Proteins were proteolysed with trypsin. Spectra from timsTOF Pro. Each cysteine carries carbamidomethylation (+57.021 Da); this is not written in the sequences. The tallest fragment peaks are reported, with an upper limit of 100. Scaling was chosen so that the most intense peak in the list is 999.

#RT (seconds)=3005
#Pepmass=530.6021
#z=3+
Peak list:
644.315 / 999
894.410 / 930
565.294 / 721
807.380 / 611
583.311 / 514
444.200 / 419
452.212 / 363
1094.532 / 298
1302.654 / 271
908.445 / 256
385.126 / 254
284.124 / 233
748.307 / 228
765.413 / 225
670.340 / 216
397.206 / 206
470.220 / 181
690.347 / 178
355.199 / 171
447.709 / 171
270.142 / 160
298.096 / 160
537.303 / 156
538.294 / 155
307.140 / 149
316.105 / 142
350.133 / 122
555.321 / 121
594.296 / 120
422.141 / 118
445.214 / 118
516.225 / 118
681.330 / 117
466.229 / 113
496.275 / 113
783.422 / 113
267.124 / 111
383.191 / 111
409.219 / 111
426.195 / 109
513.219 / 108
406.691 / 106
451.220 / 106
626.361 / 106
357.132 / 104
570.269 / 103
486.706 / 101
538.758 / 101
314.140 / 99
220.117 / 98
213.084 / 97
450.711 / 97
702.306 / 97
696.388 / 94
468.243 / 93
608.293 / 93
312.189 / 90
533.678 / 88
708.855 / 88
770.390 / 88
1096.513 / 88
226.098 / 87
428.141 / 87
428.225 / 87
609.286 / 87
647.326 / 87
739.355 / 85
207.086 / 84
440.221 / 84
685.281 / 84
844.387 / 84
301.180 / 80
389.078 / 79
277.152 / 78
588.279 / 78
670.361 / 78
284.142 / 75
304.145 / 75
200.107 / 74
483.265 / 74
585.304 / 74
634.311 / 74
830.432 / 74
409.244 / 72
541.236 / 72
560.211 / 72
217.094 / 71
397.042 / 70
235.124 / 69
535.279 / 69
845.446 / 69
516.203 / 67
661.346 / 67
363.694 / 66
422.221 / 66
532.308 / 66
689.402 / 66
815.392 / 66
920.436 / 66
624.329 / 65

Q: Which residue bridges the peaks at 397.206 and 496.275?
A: gap=99.069; residue=valine (V); residue mass=99.068

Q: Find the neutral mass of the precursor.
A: Subtract 1.00728 from the m/z and multiply the result by 3: 1588.784 Da.

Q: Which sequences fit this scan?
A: {"LPEGVSISYISHCK": "98%"}

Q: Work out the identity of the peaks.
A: 307.140 = y2 +CK; 444.200 = y3 +H; 644.315 = y5 +IS; 807.380 = y6 +Y; 894.410 = y7 +S; 447.709 = y7^2+; 1094.532 = y9 +SI; 397.206 = b4; 496.275 = b5 +V; 583.311 = b6 +S; 696.388 = b7 +I; 783.422 = b8 +S; 513.219 = y4-H2O; 538.758 = y9-H2O^2+; 681.330 = y12-H2O^2+; 565.294 = b6-H2O; 765.413 = b8-H2O; 312.189 = a3; 277.152 = internal-YI; 284.124 = internal-PEG; 298.096 = internal-HC; 383.191 = internal-PEGV; 385.126 = internal-SHC; 451.220 = internal-SISY; 470.220 = internal-PEGVS

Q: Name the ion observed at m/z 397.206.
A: The ion at m/z 397.206 is b4, corresponding to the first 4 residues (LPEG), charge 1+.

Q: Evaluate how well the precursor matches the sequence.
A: Referenced to the computed m/z of 530.6046, the error is -4.7 ppm.

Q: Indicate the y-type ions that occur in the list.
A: y2, y3, y5, y6, y7 and y9.